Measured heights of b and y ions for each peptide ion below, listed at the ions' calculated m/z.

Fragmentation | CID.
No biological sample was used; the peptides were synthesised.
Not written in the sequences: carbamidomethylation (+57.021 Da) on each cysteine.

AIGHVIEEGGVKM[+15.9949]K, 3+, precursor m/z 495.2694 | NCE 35
147.113 1 y1
147.578 1 y2^2
185.128 5 b2
190.108 1 b4^2
239.642 1 b5^2
242.150 1 b3
261.159 1 y4^2
289.670 1 y5^2
294.148 5 y2
296.184 1 b6^2
318.181 18 y6^2
360.706 1 b7^2
379.209 4 b4
382.702 10 y7^2
422.243 7 y3
425.227 1 b8^2
447.223 3 y8^2
453.738 1 b9^2
478.277 6 b5
482.248 1 b10^2
503.766 4 y9^2
521.312 4 y4
553.300 11 y10^2
578.333 3 y5
591.361 3 b6
621.829 8 y11^2
635.354 6 y6
650.340 100 y12^2
669.348 3 b13^2
706.882 2 y13^2
720.404 7 b7
764.397 2 y7
849.446 6 b8
893.440 2 y8
906.468 1 b9
963.489 1 b10
1006.524 3 y9
1062.558 1 b11
1105.592 1 y10
1190.653 1 b12

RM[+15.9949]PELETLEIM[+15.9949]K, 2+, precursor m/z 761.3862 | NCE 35
294.148 29 y2
304.144 9 b2
401.197 2 b3
407.232 31 y3
437.210 2 b7^2
493.752 10 b8^2
530.239 15 b4
536.275 16 y4
558.274 47 b9^2
561.292 3 y9^2
609.818 2 y10^2
614.816 19 b10^2
643.323 17 b5
649.359 10 y5
688.333 52 b11^2
750.407 26 y6
772.366 23 b6
873.413 17 b7
879.449 8 y7
986.498 31 b8
992.533 12 y8
1115.540 100 b9
1218.629 9 y10
1228.624 64 b10
1365.664 7 y11
1375.660 33 b11

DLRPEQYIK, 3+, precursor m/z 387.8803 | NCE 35
147.113 7 y1
193.113 3 b3^2
212.134 2 y3^2
229.118 23 b2
260.197 5 y2
276.163 3 y4^2
306.161 5 b5^2
370.190 19 b6^2
385.219 1 b3
423.260 23 y3
451.722 3 b7^2
467.261 100 y7^2
482.272 1 b4
508.264 1 b8^2
523.803 6 y8^2
551.319 7 y4
611.315 3 b5
680.361 1 y5
739.373 1 b6
777.414 3 y6
902.437 1 b7

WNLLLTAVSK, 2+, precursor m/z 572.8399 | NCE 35
234.145 11 y2
253.153 1 y5^2
301.130 48 b2
333.213 7 y3
366.237 1 y7^2
404.250 15 y4
414.214 39 b3
422.779 3 y8^2
505.298 34 y5
527.298 21 b4
618.382 78 y6
640.382 11 b5
731.466 79 y7
741.429 5 b6
812.466 3 b7
844.550 100 y8
911.535 6 b8
958.593 12 y9
998.567 2 b9

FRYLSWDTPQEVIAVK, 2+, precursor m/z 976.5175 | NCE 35
304.177 4 b2
317.218 8 y3
430.302 12 y4
442.266 1 y8^2
467.240 2 b3
529.371 8 y5
535.259 1 b8^2
550.303 1 y10^2
580.324 6 b4
643.343 1 y11^2
647.814 2 b10^2
658.413 4 y6
667.356 6 b5
686.859 1 y12^2
712.336 19 b11^2
743.401 1 y13^2
761.870 34 b12^2
786.472 2 y7
818.412 15 b13^2
853.436 28 b6
853.930 28 b14^2
883.525 22 y8
903.465 12 b15^2
968.462 100 b7
984.572 42 y9
1069.510 34 b8
1099.599 8 y10
1166.563 1 b9
1285.679 6 y11
1294.621 6 b10
1372.711 7 y12
1423.664 22 b11
1485.795 2 y13
1522.733 19 b12
1635.817 24 b13
1648.858 5 y14
1706.854 17 b14
1805.922 12 b15

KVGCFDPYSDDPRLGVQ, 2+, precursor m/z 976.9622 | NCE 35
285.192 1 b3
416.250 1 y4
445.223 1 b4
450.233 1 y8^2
484.221 1 b8^2
493.749 1 y9^2
527.737 1 b9^2
572.352 1 y5
575.280 1 y10^2
585.250 1 b10^2
592.291 1 b5
642.764 1 b11^2
669.404 100 y6
681.320 1 y12^2
691.290 1 b12^2
707.318 21 b6
769.341 1 b13^2
784.431 3 y7
804.371 1 b7
854.393 1 b15^2
863.380 2 y15^2
899.458 1 y8
903.928 8 b16^2
912.915 3 y16^2
986.490 1 y9
1054.466 1 b9
1149.553 1 y10
1169.493 8 b10
1246.606 18 y11
1284.520 76 b11
1361.633 1 y12
1381.573 1 b12
1508.702 1 y13
1650.758 1 b14
1668.732 1 y14
1707.780 1 b15
1725.754 1 y15
1806.848 1 b16

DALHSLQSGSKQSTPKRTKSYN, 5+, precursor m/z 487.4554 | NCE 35
187.071 3 b2
219.111 1 b4^2
256.129 1 y4^2
299.503 1 y7^3
300.155 1 b3
306.653 1 y5^2
319.169 2 b6^2
331.854 1 y8^3
365.537 1 y9^3
375.528 1 b11^3
383.156 4 y3
383.198 4 b7^2
384.704 1 y6^2
394.547 1 y10^3
418.214 2 b12^3
426.714 1 b8^2
437.214 2 b4
437.233 2 y11^3
447.225 2 b13^3
448.751 8 y7^2
455.225 2 b9^2
480.907 1 b14^3
497.277 3 y8^2
508.942 1 y13^3
511.251 1 y4
513.258 1 b15^3
524.246 1 b5
527.950 7 y14^3
547.801 1 y9^2
556.960 50 y15^3
562.788 100 b11^2
591.317 2 y10^2
599.646 9 y16^3
607.990 1 b17^3
612.299 1 y5
626.818 1 b12^2
637.330 3 b6
637.341 3 y17^3
641.673 1 b18^3
655.347 2 y11^2
666.352 9 y18^3
670.334 1 b13^2
684.371 1 b19^3
712.038 1 y19^3
713.382 1 b20^3
719.394 1 y12^2
765.389 1 b7
768.400 1 y6
769.384 1 b15^2
773.412 1 y21^3
791.421 1 y14^2
833.431 1 b16^2
852.421 1 b8
896.495 1 y7
909.442 1 b9
911.482 1 b17^2
955.508 1 y17^2
993.548 1 y8
996.474 1 b10
1094.595 1 y9
1124.569 1 b11
1181.627 1 y10

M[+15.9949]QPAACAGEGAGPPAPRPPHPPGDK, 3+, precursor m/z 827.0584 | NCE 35
276.101 6 b2
319.161 1 y3
373.154 1 b3
374.193 1 y7^2
416.214 1 y4
444.191 1 b4
513.267 3 y5
515.228 1 b5
549.296 2 y10^2
650.326 1 y6
675.259 1 b6
681.867 4 y13^2
710.378 3 y14^2
746.296 3 b7
747.378 1 y7
774.408 2 y16^2
803.317 1 b8
818.372 5 b17^2
838.929 1 y17^2
867.440 4 y18^2
902.958 4 y19^2
915.425 1 b19^2
932.360 1 b9
982.973 11 y20^2
983.954 6 b20^2
1018.492 7 y21^2
1032.481 1 b21^2
1054.010 1 y22^2
1060.419 1 b11
1097.585 1 y10
1102.537 100 y23^2
1109.518 1 b23^2
1117.440 1 b12
1167.031 2 b24^2
1382.583 1 b15
1479.635 1 b16
1547.808 1 y16

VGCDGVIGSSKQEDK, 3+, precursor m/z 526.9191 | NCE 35
157.097 2 b2
196.095 1 y3^2
262.140 3 y2
317.128 4 b3
324.172 1 y5^2
367.688 1 y6^2
391.182 1 y3
411.204 1 y7^2
432.155 4 b4
439.714 3 y8^2
489.176 1 b5
496.256 5 y9^2
519.241 1 y4
545.791 1 y10^2
574.301 11 y11^2
588.245 1 b6
594.788 1 b12^2
631.815 26 y12^2
647.336 1 y5
659.309 2 b13^2
701.329 1 b7
711.830 67 y13^2
716.822 2 b14^2
734.368 1 y6
740.341 100 y14^2
758.350 1 b8
821.400 1 y7
845.382 1 b9
878.421 2 y8
932.414 1 b10
991.505 1 y9
1060.509 1 b11
1090.574 1 y10
1147.595 1 y11
1188.568 1 b12
1262.622 1 y12

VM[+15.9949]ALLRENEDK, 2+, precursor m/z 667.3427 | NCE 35
247.111 16 b2
262.140 45 y2
318.148 25 b3
391.182 57 y3
415.234 6 b7^2
431.232 17 b4
452.230 8 y7^2
472.255 2 b8^2
505.225 34 y4
508.772 7 y8^2
544.291 28 y9^2
544.316 28 b5
594.290 29 b10^2
617.808 58 y10^2
700.417 13 b6
790.369 28 y6
829.460 47 b7
903.453 22 y7
943.503 55 b8
1016.537 17 y8
1072.546 71 b9
1087.574 52 y9
1187.573 100 b10

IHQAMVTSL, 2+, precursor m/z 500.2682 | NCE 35
219.134 38 y2
251.150 3 b2
320.182 54 y3
340.681 1 b6^2
379.209 4 b3
391.205 8 b7^2
419.250 24 y4
434.721 49 b8^2
443.726 13 y8^2
450.246 7 b4
550.291 4 y5
581.286 32 b5
621.328 2 y6
680.355 100 b6
749.386 3 y7
781.403 59 b7
868.435 21 b8
886.445 2 y8